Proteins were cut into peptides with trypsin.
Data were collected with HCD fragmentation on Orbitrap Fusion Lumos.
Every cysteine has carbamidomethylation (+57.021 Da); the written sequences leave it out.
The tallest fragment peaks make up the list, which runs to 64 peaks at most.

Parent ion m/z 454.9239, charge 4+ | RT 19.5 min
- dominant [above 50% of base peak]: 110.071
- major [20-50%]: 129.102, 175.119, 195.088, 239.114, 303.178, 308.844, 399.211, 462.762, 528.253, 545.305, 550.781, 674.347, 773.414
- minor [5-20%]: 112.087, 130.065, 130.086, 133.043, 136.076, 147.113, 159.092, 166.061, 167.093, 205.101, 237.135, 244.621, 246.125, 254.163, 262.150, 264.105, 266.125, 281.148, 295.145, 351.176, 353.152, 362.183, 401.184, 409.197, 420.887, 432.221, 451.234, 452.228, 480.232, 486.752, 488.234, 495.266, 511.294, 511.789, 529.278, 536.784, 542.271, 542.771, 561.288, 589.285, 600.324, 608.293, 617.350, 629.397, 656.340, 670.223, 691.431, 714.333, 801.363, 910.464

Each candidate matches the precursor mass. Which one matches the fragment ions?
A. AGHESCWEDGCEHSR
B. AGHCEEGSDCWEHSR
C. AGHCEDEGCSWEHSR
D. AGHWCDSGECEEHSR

Answer: C
Matched b and y ions per candidate: 5 for A, 6 for B, 9 for C and 5 for D.

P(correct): 99%
Labelled peaks: imm H 110.071; imm R-NH3 112.087; imm C(cam) 133.043; imm W 159.092; y1 175.119; y2 262.150; b3 266.125; y3 399.211; y6++ 401.184; y4 528.253; b6 670.223; y5 714.333; y6 801.363
Another precursor seems to contribute: RHDAQQLQQLK, 3+, precursor 455.58. Ions: y1 147.113; b3 409.197; b4 480.232; b5 608.293; y5 629.397